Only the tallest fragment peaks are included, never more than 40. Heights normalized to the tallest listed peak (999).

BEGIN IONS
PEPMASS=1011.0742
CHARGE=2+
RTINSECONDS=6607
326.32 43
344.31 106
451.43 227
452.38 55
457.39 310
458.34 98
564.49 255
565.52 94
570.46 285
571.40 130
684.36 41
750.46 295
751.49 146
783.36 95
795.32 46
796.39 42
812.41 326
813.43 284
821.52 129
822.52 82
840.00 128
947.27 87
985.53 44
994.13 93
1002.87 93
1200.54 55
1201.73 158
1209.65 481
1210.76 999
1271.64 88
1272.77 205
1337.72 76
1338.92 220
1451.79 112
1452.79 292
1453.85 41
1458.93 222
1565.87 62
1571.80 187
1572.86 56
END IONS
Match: (ac)-STLLINQPQYAWLK(tmtpro)
Confidence: near certain, 99%
Alternative assignments: none in contention
Modified residues: acetylation on the N-terminus and a TMTpro tag on K14; Share of listed intensity explained: 53%; Protein: Alpha-aminoadipic semialdehyde dehydrogenase (ALDH7A1, P49419); Species: Homo sapiens; Neutral mass: 2020.134 Da; Residues the ladder does not order: S1-L3, P8-Y10
Peaks accounted for:
b3-H2O: 326.32
b3: 344.31
y1: 451.43
y1 M+1: 452.38
b4: 457.39
b4 M+1: 458.34
y2: 564.49
y2 M+1: 565.52
b5: 570.46
b5 M+1: 571.40
b6: 684.36
y3: 750.46
y3 M+1: 751.49
y10 2+: 783.36
b7-NH3: 795.32
b7: 812.41
y4: 821.52
y4 M+1: 822.52
b10: 1200.54
y7: 1209.65
b11: 1271.64
y8: 1337.72
y9: 1451.79

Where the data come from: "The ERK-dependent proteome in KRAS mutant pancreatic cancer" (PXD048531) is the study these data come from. The origin of the sample is Homo sapiens. Recorded for this sample: material: cultured cells; health: pancreatic ductal adenocarcinoma (KRAS mutant); extract: total peptides (global proteome); multiplexed conditions: SCH772984 1 uM vs vehicle (DMSO), 1 h and 24 h; fraction: 16. Protease for the digest: trypsin. These are CID spectra acquired on Orbitrap Fusion Lumos. Fragment tolerance: 0.5 m/z.